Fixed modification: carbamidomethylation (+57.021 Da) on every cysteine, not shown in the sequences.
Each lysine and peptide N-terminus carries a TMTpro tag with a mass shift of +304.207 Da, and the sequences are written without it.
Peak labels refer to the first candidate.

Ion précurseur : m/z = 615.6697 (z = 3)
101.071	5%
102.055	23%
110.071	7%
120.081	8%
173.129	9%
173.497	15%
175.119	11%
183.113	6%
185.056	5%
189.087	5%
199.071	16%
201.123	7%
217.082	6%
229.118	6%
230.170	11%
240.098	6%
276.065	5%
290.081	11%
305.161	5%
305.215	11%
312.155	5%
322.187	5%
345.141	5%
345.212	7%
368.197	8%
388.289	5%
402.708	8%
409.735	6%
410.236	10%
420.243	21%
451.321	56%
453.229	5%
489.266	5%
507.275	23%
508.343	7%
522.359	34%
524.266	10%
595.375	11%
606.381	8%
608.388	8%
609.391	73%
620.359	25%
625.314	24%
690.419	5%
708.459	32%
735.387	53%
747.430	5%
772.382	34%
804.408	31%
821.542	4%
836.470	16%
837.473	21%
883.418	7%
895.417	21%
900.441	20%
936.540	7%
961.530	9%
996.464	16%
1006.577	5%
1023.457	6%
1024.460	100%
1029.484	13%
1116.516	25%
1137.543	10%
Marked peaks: 451.321 [y1], 522.359 [y2], 609.391 [y3], 708.459 [y4], 821.542 [y5], 420.243 [b1], 507.275 [b2], 620.359 [b3], 735.387 [b4], 895.417 [b5], 1024.460 [b6], 1137.543 [b7], 489.266 [b2-H2O], 996.464 [a6], 173.129 [int SL-CO], 183.113 [int SL-H2O], 201.123 [int SL], 229.118 [int LD], 276.065 [int DC], 290.081 [int CE], 102.055 [immonium E], 305.215 [cleaved tag]
Proposed peptides: {"N(+0.98)SLDCEIVSAK": "99%"}
Chemical formula: C66[13C]14H135N15[15N]4O27S | Precursor mass error: +1.4 ppm | Intensity explained: 56% | Bonds covered: 10 of 10

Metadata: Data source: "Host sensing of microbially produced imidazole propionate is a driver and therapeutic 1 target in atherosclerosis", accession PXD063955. The biological material was derived from Mus musculus. The protease used was trypsin. MS instrument: Orbitrap Fusion | fragmentation: HCD.